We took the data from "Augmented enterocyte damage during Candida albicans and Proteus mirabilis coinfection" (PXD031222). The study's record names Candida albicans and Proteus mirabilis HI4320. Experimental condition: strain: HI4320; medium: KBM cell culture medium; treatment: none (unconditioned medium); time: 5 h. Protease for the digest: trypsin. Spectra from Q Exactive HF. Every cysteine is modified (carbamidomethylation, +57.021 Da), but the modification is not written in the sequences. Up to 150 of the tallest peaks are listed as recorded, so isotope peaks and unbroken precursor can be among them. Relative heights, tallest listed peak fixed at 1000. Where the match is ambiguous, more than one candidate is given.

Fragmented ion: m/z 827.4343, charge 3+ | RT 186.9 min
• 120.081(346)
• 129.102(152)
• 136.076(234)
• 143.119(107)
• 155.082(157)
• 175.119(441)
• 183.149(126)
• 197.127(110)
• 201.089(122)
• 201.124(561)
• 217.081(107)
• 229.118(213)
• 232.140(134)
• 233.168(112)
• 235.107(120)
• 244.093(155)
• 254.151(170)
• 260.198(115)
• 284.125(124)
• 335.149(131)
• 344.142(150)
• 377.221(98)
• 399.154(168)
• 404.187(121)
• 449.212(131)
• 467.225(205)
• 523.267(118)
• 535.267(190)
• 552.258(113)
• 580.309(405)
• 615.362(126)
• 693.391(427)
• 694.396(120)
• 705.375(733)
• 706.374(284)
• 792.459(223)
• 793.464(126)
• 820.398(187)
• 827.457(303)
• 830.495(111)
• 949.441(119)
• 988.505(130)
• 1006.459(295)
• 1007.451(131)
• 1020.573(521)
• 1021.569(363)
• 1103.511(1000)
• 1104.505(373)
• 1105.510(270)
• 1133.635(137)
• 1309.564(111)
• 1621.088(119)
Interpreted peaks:
internal PG 155.082
y1 175.119
internal SI 201.124
b2 217.081
internal LD 229.118
internal PGE 284.125
y2 335.149
internal PGED 399.154
b4-H2O 449.212
b4 467.225
y4 535.267
y10 2+ 552.258
b5 580.309
b6 693.391
b6 isotope 694.396
y6 705.375
y6 isotope 706.374
b7 792.459
b7 isotope 793.464
y7 820.398
y8 949.441
y9 1006.459
b9 1020.573
b9 isotope 1021.569
y10 1103.511
y10 isotope 1104.505
y10 2nd isotope 1105.510
Peptide candidates:
* ESIHLIVLDLMLPGEDGLSICR | 99%
Molecular formula: C108H182N28O34S2; Calculated monoisotopic mass: 2479.2815 Da; Bond coverage: 14 of 21; Neutral mass: 2479.281 Da